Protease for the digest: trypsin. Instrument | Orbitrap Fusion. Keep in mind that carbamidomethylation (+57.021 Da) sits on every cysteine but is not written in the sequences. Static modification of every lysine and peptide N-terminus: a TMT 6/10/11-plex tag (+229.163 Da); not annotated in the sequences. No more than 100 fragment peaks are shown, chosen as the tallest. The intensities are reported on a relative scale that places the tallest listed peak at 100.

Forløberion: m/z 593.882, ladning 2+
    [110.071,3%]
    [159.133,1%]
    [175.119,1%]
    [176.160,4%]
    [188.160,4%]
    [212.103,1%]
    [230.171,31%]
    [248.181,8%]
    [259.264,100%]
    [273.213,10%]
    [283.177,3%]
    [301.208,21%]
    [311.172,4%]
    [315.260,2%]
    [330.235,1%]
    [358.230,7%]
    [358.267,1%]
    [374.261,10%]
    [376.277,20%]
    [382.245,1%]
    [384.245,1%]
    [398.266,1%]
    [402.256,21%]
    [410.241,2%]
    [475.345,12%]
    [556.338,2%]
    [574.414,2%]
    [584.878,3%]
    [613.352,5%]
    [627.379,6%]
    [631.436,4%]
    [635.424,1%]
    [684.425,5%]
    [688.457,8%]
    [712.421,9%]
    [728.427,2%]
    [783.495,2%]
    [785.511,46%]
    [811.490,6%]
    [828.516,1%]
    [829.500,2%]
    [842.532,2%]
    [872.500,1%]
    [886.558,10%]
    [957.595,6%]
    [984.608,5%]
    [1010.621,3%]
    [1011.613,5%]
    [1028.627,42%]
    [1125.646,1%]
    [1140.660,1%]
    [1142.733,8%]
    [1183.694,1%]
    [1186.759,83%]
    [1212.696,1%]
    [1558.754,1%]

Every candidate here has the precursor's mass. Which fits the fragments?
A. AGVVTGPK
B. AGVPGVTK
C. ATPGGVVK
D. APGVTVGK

The answer is C, ATPGGVVK.

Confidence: 99%
Peak labels:
int. PGG 212.103
cleaved tag 230.171
a1 273.213
b1 301.208
int. PGGV 311.172
y1-H2O 358.267
a2 374.261
y1 376.277
b2-H2O 384.245
b2 402.256
int. PGGVV 410.241
y2 475.345
y3 574.414
precursor-H2O²⁺ 584.878
b5 613.352
y4 631.436
a6 684.425
y5 688.457
b6 712.421
a7 783.495
y6 785.511
b7 811.490
y7 886.558
precursor 1186.759